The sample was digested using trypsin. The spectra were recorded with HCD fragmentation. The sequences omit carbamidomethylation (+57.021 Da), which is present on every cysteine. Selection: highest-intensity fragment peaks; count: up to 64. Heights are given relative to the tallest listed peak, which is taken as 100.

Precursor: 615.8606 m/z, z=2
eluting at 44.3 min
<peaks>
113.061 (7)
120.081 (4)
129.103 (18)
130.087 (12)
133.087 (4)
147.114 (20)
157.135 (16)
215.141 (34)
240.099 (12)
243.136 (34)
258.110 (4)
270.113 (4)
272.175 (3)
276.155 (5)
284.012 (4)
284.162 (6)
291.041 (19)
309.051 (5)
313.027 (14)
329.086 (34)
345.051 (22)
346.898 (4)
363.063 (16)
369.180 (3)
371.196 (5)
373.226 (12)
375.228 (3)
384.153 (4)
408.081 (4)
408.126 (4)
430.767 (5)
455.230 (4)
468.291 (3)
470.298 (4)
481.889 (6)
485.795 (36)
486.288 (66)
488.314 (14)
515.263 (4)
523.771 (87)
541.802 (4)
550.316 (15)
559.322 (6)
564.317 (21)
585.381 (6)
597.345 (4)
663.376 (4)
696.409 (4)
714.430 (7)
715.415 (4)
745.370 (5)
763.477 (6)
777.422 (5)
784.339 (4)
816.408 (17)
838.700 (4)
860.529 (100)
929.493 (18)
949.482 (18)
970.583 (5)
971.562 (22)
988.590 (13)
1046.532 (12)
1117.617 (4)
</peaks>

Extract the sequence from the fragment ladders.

The precursor at m/z 615.8606 with charge 2+ has a neutral mass of 1229.707 Da.

The y series is read from the C-terminus and starts from water plus a proton (19.018):
y1 147.114: +128.096 = K
y2 276.155: +129.041 = E
y3 375.228: +99.073 = V
y4 488.314: +113.086 = L/I
y6 763.477: +275.163 = a gap that fits F + K (order open)
y7 860.529: +97.052 = P
y8 988.590: +128.061 = Q
What is left from the last y ion to MH+: 242.12 = a gap that fits E + L/I, or K + N (order open)

Here is the b series, read from the N-terminus and starting from a proton (1.007):
b2 243.136: +242.129 = a gap that fits E + L/I, or K + N (order open)
b3 371.196: +128.060 = Q

What the steps support is [242.129]QP[275.163]LVEK; they leave the rest open. Read L as L or I.

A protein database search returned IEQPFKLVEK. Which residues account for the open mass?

Gap 242.129 -> IE (242.127)
Gap 275.163 -> FK (275.163)
The whole peptide comes to 1229.702 Da, against 1229.707 measured.

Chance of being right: 90%
Fragment annotation:
immonium F: 120.081
y1-H2O: 129.103
y1-NH3: 130.087
y1: 147.114
a2: 215.141
int EQ-H2O: 240.099
b2: 243.136
int EQ: 258.110
y2: 276.155
b3: 371.196
int PFK: 373.226
y3: 375.228
y7 2+: 430.767
y4-H2O: 470.298
y8-H2O 2+: 485.795
y8-NH3 2+: 486.288
y4: 488.314
y9-H2O 2+: 550.316
y9 2+: 559.322
int PFKLV: 585.381
y6: 763.477
y7: 860.529
y8-H2O: 970.583
y8-NH3: 971.562
y8: 988.590